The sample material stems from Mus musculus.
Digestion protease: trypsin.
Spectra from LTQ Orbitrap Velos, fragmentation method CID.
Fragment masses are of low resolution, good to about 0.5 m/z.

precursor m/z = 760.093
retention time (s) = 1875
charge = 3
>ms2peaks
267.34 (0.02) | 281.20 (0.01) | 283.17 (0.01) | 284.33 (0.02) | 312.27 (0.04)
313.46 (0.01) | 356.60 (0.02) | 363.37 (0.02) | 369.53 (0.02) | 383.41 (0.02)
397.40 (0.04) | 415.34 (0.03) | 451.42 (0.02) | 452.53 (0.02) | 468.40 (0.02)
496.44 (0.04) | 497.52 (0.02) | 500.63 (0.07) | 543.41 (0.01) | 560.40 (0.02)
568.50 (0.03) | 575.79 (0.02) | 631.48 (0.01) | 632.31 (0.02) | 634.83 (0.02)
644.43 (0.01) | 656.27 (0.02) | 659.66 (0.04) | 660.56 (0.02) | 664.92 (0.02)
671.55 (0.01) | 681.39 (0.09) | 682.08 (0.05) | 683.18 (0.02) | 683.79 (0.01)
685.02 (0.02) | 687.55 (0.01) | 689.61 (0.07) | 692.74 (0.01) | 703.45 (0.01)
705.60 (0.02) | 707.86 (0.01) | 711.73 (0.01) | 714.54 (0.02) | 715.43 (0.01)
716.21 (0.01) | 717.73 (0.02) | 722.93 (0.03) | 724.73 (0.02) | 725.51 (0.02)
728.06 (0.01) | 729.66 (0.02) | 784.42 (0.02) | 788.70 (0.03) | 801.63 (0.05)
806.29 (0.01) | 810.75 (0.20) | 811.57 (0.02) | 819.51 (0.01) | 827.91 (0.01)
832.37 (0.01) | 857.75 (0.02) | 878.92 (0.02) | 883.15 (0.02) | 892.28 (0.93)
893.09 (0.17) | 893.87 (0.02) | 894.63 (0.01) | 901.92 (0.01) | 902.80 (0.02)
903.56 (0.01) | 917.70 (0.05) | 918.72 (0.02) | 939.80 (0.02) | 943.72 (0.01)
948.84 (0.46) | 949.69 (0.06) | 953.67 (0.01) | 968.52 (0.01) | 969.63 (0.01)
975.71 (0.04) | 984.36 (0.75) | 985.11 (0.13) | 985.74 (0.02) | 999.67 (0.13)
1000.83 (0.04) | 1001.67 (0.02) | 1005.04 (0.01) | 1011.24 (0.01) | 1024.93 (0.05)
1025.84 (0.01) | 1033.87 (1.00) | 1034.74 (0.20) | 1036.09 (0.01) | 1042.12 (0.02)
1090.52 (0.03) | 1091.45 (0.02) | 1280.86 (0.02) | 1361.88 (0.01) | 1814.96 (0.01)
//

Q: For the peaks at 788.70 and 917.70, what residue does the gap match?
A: The interval measures 129.00 and matches glutamate (E), residue mass 129.04.

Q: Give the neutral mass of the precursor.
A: 2277.257 Da. Working: subtract the proton mass 1.00728 from the m/z, then multiply by 3.

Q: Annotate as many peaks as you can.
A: y3 415.34, y7 801.63, y9 999.67, y9^2+ 500.63, y10^2+ 568.50, y12^2+ 681.39, y14^2+ 810.75, y15^2+ 892.28, y16^2+ 948.84, y17^2+ 984.36, y18^2+ 1033.87, y19^2+ 1090.52, b3 312.27, b4 383.41, b5 496.44, b6 659.66, b7 788.70, b8 917.70, y3-H2O 397.40, y15-H2O^2+ 883.15, a3 284.33, a5 468.40, b5 iso1 497.52, b6 iso1 660.56, b8 iso1 918.72, y9 iso1 1000.83

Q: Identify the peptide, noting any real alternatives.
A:
- VLVALYEEPEK[Label:13C(6)15N(2)]PTSALDFLK[Label:13C(6)15N(2)] (prob. 99%)

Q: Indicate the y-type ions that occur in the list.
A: y3, y7, y9, y10, y12, y14, y15, y16, y17, y18 and y19.

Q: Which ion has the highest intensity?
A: The ion y18^2+ accounts for m/z 1033.87: the last 18 residues (VALYEEPEKPTSALDFLK), charge 2+.

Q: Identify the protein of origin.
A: c-Myc-binding protein (Mycbp, Q9EQS3), residues 30 to 49.